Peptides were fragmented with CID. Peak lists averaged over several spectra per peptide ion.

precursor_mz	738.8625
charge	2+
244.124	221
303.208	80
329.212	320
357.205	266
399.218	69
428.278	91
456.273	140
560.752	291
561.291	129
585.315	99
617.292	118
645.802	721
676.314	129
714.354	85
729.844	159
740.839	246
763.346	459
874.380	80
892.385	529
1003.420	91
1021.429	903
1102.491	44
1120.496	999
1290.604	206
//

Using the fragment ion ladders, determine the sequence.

In neutral form, the 2+ precursor at m/z 738.8625 has a mass of 1475.710 Da.

y series | from C-terminus | start H2O + H+ (19.018):
y2 303.208: +284.190 = a gap that could be K + R
y4 561.291: +258.083 = a mass that would fit E + E
y5 676.314: +115.023 = D
y6 763.346: +87.032 = S
y7 892.385: +129.039 = E
y8 1021.429: +129.044 = E
y9 1120.496: +99.067 = V
y11 1290.604: +170.108 = a gap that could be A + V, or G + L/I
Subtracting the last y ion from MH+: 186.11 = a gap that could be S + V

b series, read from the N-terminus, starting from a proton (1.007):
b ion 244.124: +243.117 = a gap that could be D + K, or G + W, or R + S
b ion 357.205: +113.081 = L/I
b ion 456.273: +99.068 = V
b ion 585.315: +129.042 = E
b ion 714.354: +129.039 = E

Given the precursor mass, the b ion at 244.124 and the y ion at 1290.604 break bonds that are 57.00 apart: G

Combined: (186.11 Da)GLVEESD(258.083 Da)(284.190 Da). These steps give only the mass of each gap. Each L may be isoleucine.

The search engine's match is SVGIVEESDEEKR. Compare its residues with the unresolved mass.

186.11: SV, 186.100 by calculation
258.083: EE, 258.085 by calculation
284.190: KR, 284.196 by calculation
Whole peptide: calculated 1475.710 Da, measured 1475.710.

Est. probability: 0.99
Matched peaks: 244.124 [b3+], 303.208 [y2+], 329.212 [a4+], 357.205 [b4+], 399.218 [internal-GIVE], 428.278 [a5+], 456.273 [b5+], 560.752 [y9++], 561.291 [y4+], 585.315 [b6+], 617.292 [y10++], 645.802 [y11++], 676.314 [y5+], 714.354 [b7+], 729.844 [p-H2O++], 763.346 [y6+], 874.380 [y7-H2O+], 892.385 [y7+], 1003.420 [y8-H2O+], 1021.429 [y8+], 1102.491 [y9-H2O+], 1120.496 [y9+], 1290.604 [y11+]